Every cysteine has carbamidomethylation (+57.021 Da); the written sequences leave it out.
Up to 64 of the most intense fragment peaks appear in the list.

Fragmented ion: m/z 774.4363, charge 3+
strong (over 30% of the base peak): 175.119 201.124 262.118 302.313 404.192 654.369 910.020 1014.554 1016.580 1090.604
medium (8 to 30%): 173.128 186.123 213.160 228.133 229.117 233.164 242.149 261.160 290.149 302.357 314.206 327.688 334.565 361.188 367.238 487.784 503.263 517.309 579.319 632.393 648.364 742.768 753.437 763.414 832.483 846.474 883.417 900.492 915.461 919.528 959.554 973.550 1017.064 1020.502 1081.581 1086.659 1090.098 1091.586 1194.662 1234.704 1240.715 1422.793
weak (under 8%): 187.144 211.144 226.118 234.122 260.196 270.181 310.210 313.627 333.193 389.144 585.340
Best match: [+43.0058]-VFNVPLRPDIINFVHTQLR
Estimated probability: 85%
PTMs: carbamylation on the N-terminus
Theoretical neutral mass: 2320.2804 Da
Mass error: +2.9 ppm
Backbone bonds with an ion: 12 of 18
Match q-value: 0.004
Measured neutral mass: 2320.287 Da
Residues whose order the peaks leave open: P5-D9, T16-L18
Ion assignments:
- 175.119: y1
- 201.124: internal-DI-28
- 211.144: internal-PL
- 228.133: internal-IN
- 229.117: internal-DI
- 234.122: internal-FN-28
- 242.149: internal-QL
- 262.118: internal-FN
- 290.149: b2
- 310.210: internal-VPL
- 327.688: y5^2+
- 361.188: internal-FNV
- 404.192: b3
- 503.263: b4
- 517.309: y4
- 654.369: y5
- 753.437: y6
- 900.492: y7
- 910.020: y15^2+
- 959.554: y16^2+
- 1014.554: y8
- 1016.580: y17^2+
- 1081.581: b9
- 1090.098: y18^2+
- 1090.604: y18^2+ isotope
- 1194.662: b10
- 1240.715: y10

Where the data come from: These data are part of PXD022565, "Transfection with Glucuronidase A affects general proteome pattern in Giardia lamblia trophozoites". Source species: Giardia duodenalis assemblage B. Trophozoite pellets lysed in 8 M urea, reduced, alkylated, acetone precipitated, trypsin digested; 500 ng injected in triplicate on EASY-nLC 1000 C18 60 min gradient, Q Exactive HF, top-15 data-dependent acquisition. Sample conditions: strain: WBC6; material: trophozoites; genotype: wild type (untransfected); medium: modified TYI-S-33. Enzyme used for proteolysis: trypsin. The peptide ions were fragmented by HCD; the mass spectrometer was Q Exactive HF.